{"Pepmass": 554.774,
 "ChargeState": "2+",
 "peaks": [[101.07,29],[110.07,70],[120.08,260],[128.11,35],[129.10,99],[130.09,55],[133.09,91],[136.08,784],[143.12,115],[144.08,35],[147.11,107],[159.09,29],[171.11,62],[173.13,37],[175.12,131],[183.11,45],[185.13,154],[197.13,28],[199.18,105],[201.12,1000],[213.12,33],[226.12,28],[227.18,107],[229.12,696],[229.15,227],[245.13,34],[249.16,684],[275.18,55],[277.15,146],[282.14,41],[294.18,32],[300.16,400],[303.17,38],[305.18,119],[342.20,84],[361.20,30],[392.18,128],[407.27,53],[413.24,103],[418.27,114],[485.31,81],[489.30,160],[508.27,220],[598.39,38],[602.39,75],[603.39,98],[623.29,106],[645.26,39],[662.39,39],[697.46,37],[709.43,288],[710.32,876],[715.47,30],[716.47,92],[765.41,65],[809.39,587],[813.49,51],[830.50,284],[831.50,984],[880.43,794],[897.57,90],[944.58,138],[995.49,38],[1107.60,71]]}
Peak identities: [(175.12, "y1"), (361.20, "y2"), (508.27, "y3"), (623.29, "y4"), (710.32, "y5"), (809.39, "y6"), (880.43, "y7"), (229.12, "b2"), (300.16, "b3"), (282.14, "b3-18"), (201.12, "a2"), (143.12, "internal-AV-28"), (171.11, "internal-AV"), (185.13, "internal-LA"), (120.08, "Imm-F"), (159.09, "Imm-W")]
What it could be:
* DLAVSDFWR 0.99
Modified residues: none
Formula: C51H73N13O15
Explained intensity: 47%
Measured neutral mass: 1107.533 Da

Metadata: Organism: Nicotiana benthamiana. Conditions of this sample: material: leaf nuclear fractions and isolated Cajal bodies; extract: fluorescence-activated sorted nuclei and particles, crosslink reversed; method: label-free, Orbitrap Exploris 480, top20 HCD; pooled peak list. The digestion used trypsin. The peak lists were processed by MaxQuant, which moves fragments of known charge to their 1+ m/z.